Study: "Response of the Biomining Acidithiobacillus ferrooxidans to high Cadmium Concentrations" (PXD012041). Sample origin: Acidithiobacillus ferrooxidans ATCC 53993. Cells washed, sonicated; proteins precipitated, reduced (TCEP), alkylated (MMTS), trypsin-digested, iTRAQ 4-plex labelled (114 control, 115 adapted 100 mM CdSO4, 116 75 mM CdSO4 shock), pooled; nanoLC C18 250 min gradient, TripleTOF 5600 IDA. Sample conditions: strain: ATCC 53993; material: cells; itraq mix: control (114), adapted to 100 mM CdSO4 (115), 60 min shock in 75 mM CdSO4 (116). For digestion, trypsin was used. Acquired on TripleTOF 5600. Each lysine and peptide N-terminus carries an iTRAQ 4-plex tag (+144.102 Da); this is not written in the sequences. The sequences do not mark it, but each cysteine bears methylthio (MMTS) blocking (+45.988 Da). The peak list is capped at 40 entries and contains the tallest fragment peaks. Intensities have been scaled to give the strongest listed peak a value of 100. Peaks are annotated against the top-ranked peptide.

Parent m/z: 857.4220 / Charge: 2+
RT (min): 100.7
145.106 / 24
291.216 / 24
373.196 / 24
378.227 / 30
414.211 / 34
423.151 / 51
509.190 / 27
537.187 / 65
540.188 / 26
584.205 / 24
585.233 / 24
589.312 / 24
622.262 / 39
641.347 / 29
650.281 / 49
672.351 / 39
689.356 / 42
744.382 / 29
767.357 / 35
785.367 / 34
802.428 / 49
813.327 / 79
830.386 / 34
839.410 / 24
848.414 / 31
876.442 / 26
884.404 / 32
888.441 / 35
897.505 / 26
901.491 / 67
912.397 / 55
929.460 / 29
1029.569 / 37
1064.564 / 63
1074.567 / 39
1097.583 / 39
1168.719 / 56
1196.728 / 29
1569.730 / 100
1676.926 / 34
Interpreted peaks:
mz,ion
813.33,b5
901.49,y8
537.19,b3
1064.56,y9
912.40,b6
423.15,b2
650.28,b4
802.43,y7
689.36,y6
884.40,a6
848.41,precursor-18^2
509.19,a3
145.11,intact tag
Matches: {"CENLYVLPTSQTR": "99%"}
Mods: only the fixed ones; Formula: C70[13C]3H120N19[15N]O23S2; Error: -3.1 ppm; Share of listed intensity explained: 41%; Backbone bonds with an ion: 6 of 12; Neutral mass: 1712.829 Da; Residues whose order the peaks leave open: C1-E2, P8-R13